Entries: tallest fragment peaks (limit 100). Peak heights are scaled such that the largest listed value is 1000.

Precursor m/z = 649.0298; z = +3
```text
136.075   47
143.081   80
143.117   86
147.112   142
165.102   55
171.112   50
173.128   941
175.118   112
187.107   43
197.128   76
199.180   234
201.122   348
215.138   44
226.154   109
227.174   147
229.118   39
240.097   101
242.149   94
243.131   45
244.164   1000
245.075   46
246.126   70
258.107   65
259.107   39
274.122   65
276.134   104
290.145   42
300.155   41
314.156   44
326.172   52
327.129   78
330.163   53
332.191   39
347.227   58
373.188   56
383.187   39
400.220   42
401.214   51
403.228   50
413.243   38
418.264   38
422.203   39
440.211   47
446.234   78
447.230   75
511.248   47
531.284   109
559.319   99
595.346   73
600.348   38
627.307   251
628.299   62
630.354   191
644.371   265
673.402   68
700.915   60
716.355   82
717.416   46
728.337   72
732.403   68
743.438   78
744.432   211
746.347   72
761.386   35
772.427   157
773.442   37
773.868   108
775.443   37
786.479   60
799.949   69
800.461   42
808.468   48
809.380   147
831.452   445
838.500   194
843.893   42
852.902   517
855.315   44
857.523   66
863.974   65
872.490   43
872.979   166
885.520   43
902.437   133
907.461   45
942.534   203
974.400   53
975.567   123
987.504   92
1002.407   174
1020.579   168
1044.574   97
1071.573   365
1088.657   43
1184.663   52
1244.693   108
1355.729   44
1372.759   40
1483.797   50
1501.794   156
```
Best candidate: TVEQSLAQIHPLAVVDPK [confident, 99%]
Modifications: none; Calculated mass: 1944.0680 Da; Explained intensity: 35%; Bond coverage: 9 of 17; Precursor neutral mass: 1944.068 Da
Assignments:
- 147.11: y1
- 244.16: y2
- 838.50: y8
- 975.57: y9
- 644.37: y12^2
- 700.92: y13^2
- 744.43: y14^2
- 808.47: y15^2
- 872.98: y16^2
- 201.12: b2
- 330.16: b3
- 226.15: y2-H2O
- 600.35: y11-NH3^2
- 799.95: y15-NH3^2
- 863.97: y16-H2O^2
- 440.21: b4-H2O
- 173.13: a2
- 400.22: int. QSLA
- 595.35: int. PLAVVD

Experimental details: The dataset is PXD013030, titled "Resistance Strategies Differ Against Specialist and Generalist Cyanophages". Proteolysis: trypsin. The measurements used Q Exactive as the mass spectrometer and HCD for fragmentation.